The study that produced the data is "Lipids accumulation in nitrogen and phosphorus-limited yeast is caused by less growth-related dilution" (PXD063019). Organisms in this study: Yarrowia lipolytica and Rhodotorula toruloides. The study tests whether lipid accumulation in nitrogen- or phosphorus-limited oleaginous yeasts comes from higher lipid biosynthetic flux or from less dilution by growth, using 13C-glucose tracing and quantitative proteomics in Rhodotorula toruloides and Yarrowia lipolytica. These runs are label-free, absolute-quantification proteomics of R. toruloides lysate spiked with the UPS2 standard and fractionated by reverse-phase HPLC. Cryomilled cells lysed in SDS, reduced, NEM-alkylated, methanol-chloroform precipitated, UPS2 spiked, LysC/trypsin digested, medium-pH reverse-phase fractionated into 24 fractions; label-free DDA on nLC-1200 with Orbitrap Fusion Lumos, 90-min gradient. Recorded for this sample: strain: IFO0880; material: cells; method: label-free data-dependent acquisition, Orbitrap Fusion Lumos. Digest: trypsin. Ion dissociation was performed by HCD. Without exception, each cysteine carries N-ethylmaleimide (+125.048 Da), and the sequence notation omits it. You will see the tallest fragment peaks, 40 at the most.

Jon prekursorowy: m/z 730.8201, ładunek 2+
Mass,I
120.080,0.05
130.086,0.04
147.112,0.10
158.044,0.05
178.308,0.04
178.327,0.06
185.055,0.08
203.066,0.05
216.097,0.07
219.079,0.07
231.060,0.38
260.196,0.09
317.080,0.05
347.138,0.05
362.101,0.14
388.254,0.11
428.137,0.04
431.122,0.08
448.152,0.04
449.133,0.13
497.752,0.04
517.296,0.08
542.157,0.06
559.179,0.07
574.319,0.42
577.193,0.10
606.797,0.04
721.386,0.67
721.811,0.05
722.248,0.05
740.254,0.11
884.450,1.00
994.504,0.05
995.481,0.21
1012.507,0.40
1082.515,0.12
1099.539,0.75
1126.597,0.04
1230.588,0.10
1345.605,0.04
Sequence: N[Deamidated]DMSQYFGEQLK (very strong)
Formula: C63H93N15O23S
Calculated monoisotopic mass: 1459.6289 Da
Mass error: -2.3 ppm
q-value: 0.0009
Observed mass: 1459.626 Da
Order not fixed by the main ion series: none
Fragment assignments: 884.450 (y7+), 1099.539 (y9+), 721.386 (y6+), 574.319 (y5+), 1012.507 (y8+), 231.060 (b2+), 995.481 (y8-NH3+), 362.101 (b3+), 449.133 (b4+), 1082.515 (y9-NH3+), 388.254 (y3+), 740.254 (b6+), 1230.588 (y10+), 577.193 (b5+), 147.112 (y1+), 260.196 (y2+), 431.122 (b4-H2O+), 517.296 (y4+), 216.097 (internal SQ), 559.179 (b5-H2O+), 219.079 (internal MS), 203.066 (a2+), 994.504 (y8-H2O+), 347.138 (internal MSQ), 120.080 (F immonium), 721.811 (precursor-H2O++), 722.248 (b6-H2O+), 497.752 (y8-H2O++), 130.086 (y1-NH3+), 1345.605 (y11+)